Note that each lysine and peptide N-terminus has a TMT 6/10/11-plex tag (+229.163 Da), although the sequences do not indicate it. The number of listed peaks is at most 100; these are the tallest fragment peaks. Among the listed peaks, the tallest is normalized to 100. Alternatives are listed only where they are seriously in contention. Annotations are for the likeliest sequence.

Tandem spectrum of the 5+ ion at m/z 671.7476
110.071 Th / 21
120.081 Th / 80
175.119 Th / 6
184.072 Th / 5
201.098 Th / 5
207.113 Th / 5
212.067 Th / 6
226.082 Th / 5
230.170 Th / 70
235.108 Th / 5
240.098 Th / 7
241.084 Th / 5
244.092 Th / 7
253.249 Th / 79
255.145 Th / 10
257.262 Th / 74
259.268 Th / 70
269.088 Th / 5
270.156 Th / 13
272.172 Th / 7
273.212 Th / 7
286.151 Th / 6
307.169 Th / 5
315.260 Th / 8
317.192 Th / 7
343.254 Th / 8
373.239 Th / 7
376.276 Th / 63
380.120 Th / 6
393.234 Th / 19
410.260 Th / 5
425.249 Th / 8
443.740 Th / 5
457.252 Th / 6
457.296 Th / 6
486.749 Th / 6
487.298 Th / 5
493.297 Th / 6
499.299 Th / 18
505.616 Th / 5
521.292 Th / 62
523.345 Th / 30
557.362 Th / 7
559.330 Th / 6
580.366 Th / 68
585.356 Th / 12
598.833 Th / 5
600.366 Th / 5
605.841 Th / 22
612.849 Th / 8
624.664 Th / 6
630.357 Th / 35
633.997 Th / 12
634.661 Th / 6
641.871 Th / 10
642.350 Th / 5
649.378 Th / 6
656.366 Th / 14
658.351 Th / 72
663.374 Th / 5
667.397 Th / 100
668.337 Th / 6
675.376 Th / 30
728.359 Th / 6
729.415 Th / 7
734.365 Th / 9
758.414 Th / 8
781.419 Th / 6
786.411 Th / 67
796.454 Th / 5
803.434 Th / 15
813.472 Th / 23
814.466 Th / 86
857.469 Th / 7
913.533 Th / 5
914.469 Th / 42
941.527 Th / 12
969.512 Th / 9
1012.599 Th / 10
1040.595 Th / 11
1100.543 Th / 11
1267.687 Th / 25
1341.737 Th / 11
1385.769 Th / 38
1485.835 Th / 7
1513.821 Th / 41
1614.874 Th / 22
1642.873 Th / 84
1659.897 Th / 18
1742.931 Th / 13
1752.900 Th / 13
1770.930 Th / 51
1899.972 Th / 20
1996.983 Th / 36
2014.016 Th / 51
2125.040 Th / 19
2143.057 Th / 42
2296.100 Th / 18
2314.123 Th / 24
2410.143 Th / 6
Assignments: 376.276 = y1 +K | 523.345 = y2 +F | 580.366 = y3 +G | 667.397 = y4 +S | 814.466 = y5 +F | 393.234 = b1 +Y | 521.292 = b2 +Q | 658.351 = b3 +H | 786.411 = b4 +Q | 914.469 = b5 +Q | 1385.769 = b8 +GGK | 1513.821 = b9 +Q | 1642.873 = b10 +E | 1770.930 = b11 +Q | 1899.972 = b12 +E | 633.997 = b12(3+) | 2014.016 = b13 +N | 2143.057 = b14 +E | 1100.543 = b15(2+) +G | 2314.123 = b16 +N | 796.454 = y5-18 | 1996.983 = b13-17 | 2125.040 = b14-18 | 2296.100 = b16-18 | 2410.143 = b17-18 | 493.297 = a2 | 630.357 = a3 | 758.414 = a4 | 1485.835 = a9 | 1614.874 = a10 | 1742.931 = a11 | 668.337 = precursor-17(5+) | 207.113 = int FS-28 | 226.082 = int EN-18 | 235.108 = int FS | 244.092 = int EN | 600.366 = int QGGK | 110.071 = H immonium | 120.081 = F immonium | 230.170 = tag ion
Potential peptides:
#1 YQHQQGGKQEQENEGNNIFSGFK	99%
Formula: C138[13C]12H227N38[15N]3O46
Theoretical neutral mass: 3353.6998 Da
Mass error: +0.6 ppm
Share of listed intensity explained: 65%
Cleavages seen: 19 of 22
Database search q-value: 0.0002

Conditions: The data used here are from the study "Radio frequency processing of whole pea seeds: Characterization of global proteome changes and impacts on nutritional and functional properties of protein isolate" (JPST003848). Source organism: Lathyrus oleraceus subsp. oleraceus. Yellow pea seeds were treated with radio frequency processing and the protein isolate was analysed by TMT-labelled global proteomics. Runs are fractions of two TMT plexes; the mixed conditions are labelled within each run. Recorded for this sample: material: seed protein isolate. Proteolytic enzyme: trypsin. Tandem mass spectra were obtained on Q Exactive.